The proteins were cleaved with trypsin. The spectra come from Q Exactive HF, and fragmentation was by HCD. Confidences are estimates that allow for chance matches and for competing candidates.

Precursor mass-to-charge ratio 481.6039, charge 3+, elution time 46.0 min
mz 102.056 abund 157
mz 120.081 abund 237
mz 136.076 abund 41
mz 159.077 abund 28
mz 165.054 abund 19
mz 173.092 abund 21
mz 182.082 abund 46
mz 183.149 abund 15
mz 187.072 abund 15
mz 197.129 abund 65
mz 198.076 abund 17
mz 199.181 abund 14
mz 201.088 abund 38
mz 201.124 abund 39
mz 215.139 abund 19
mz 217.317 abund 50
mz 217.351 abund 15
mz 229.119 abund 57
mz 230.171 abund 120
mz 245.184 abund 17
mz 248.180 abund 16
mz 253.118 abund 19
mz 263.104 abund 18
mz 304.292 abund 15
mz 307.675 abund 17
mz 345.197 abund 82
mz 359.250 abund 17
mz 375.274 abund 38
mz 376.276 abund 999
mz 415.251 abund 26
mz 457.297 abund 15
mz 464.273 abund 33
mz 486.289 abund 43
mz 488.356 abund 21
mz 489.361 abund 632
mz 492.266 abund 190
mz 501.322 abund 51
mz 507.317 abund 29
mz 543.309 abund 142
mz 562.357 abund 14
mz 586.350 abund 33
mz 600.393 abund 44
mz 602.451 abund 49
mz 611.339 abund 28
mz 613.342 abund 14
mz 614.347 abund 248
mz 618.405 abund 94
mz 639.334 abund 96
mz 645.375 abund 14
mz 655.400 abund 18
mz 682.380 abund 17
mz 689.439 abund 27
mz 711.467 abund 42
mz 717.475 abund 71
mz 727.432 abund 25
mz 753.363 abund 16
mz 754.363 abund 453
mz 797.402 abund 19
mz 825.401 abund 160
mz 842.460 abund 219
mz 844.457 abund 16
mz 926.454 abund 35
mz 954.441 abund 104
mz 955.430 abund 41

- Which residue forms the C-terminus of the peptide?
  That is lysine (K).

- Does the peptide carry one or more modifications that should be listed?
  Yes. Modification(s): a TMT 6/10/11-plex tag on the N-terminus and a TMT 6/10/11-plex tag on K8.

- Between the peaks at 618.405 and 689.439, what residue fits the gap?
  The match is alanine (A): gap 71.034, residue mass 71.037.

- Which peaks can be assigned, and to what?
  376.276  y1 +K(tmt)
489.361  y2 +I
245.184  y2++
618.405  y3 +E
689.439  y4 +A
345.197  b1 +(tmt)-D
492.266  b2 +F
639.334  b3 +F
754.363  b4 +D
825.401  b5 +A
954.441  b6 +E
359.250  y1-NH3
600.393  y3-H2O
464.273  a2
611.339  a3
797.402  a5
159.077  DA-CO internal
173.092  AE-CO internal
187.072  DA internal
201.088  AE internal
263.104  FD internal
102.056  imm. E
120.081  imm. F
230.171  tag ion

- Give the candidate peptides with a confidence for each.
    (tmt)-DFFDAEIK(tmt) (secure, 99%)
Probably co-isolated: (tmt)-NAAGALDLLK(tmt) (3+, m/z 481.97): b2 415.251, b3 486.289, b4 543.309, b5 614.347, y4 717.475, b6 727.432, b7 842.460